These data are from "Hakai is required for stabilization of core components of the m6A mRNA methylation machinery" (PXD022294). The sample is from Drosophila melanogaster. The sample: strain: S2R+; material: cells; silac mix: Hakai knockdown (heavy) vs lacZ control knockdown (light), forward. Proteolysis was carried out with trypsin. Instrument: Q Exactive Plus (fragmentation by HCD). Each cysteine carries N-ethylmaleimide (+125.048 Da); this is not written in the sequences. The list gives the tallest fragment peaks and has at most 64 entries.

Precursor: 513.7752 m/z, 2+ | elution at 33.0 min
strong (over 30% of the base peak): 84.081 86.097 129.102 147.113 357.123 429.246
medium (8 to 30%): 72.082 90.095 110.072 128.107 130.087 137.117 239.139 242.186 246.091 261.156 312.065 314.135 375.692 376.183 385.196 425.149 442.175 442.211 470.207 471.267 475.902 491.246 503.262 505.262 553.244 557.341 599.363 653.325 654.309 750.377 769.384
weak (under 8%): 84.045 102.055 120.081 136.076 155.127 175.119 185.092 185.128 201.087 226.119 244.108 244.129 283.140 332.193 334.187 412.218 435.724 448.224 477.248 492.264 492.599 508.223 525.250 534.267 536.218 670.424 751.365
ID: CQLKPANK
Estimated confidence: 0.99
Chemical formula: C44H75N13O13S
Precursor mass error: +3.0 ppm
Bonds covered: 6 of 7
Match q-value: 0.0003
Source protein: Replication protein A 70 kDa DNA-binding subunit (RPA1, Q24492)
Position in protein: 242-249
Protein's organism: Drosophila melanogaster
Measured neutral mass: 1025.536 Da
Order not fixed by the main ion series: C1-Q2
Peak annotations:
- 84.045: imm. Q-NH3
- 84.081: imm. K-NH3
- 86.097: imm. L/I
- 129.102: y1-H2O
- 130.087: y1-NH3
- 147.113: y1
- 244.129: y2-NH3
- 261.156: y2
- 283.140: internal-PAN
- 332.193: y3
- 357.123: b2
- 412.218: y4-NH3
- 429.246: y4
- 442.211: a3
- 470.207: b3
- 505.262: prec-NH3²⁺
- 557.341: y5
- 670.424: y6